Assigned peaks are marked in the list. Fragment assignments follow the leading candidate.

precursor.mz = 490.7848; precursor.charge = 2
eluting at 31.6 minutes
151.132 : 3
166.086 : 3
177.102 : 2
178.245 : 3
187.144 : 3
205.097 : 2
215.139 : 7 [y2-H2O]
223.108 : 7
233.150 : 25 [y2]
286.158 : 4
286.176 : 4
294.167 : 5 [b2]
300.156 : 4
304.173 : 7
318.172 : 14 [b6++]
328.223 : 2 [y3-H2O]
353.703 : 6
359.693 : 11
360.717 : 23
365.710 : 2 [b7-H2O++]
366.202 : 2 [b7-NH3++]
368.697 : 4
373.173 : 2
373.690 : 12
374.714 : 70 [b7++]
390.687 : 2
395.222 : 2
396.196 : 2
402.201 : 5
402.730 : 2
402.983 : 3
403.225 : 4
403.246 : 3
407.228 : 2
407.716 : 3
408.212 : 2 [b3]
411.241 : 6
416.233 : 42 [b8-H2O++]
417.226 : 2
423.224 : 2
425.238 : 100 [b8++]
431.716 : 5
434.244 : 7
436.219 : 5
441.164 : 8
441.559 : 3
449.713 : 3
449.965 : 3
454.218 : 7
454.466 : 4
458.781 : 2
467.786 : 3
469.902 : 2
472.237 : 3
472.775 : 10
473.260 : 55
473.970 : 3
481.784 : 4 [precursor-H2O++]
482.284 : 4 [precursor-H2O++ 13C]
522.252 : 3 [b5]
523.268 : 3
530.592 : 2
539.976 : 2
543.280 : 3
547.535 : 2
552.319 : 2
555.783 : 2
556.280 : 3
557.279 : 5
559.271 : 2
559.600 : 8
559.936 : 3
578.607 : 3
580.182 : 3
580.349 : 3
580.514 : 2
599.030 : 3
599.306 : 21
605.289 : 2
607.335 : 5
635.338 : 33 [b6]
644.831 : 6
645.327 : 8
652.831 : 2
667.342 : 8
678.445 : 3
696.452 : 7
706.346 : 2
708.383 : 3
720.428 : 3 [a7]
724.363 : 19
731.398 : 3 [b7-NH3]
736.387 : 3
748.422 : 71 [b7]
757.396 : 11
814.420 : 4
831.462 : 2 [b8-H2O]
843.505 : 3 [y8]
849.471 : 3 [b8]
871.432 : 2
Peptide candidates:
#1 HRNGGLITL 99%
PTMs: none | Formula: C42H73N15O12 | Calculated mass: 979.5563 Da | Mass error: -1.3 ppm | Backbone bonds with an ion: 7 of 8 | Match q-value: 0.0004 | Protein's organism: Homo sapiens | Observed mass: 979.555 Da

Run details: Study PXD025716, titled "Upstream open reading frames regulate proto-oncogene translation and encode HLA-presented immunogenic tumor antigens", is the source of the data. Species of origin: Homo sapiens. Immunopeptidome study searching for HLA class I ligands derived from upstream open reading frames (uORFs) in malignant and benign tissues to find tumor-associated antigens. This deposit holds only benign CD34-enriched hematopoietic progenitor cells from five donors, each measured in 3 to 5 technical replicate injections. Recorded for this sample: material: CD34-enriched hematopoietic progenitor cells from mobilized blood; clinical group: benign (no hematological malignancy); extract: HLA class I peptides (W6/32 immunoaffinity); method: nano-LC-MS/MS, Orbitrap Fusion Lumos, CID, positive. Enzyme: none (no digestion step). Fragmentation method: CID.